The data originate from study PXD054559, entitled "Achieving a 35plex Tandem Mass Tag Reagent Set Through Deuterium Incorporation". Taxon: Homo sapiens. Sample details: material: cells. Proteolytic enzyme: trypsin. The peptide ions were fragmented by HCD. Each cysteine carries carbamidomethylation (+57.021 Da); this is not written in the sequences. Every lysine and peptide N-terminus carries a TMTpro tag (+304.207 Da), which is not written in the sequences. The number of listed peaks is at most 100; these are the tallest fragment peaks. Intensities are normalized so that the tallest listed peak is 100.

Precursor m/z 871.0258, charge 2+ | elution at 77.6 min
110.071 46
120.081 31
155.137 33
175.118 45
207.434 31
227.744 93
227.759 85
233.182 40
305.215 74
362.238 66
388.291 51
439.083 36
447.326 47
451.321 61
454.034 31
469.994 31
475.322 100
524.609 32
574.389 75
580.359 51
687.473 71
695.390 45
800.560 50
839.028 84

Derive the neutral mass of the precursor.
Mass (neutral) 1740.037 Da, computed as (m/z − 1.00728) × 2.

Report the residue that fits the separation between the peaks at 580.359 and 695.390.
A gap of 115.031 fits aspartate (D), residue mass 115.027.

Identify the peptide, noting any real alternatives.
GIVILM[+15.9949]VDEK
How sure: 99%

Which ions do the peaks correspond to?
475.322 [b2], 839.028 [precursor-CH4SO 2+], 574.389 [b3], 305.215 [tag ion], 687.473 [b4], 362.238 [b1], 451.321 [y1], 580.359 [y2], 800.560 [b5], 447.326 [a2], 695.390 [y3]

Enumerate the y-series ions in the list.
y1, y2 and y3.

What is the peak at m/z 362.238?
Identity of m/z 362.238: b1 - the first residue (G), charge 1+.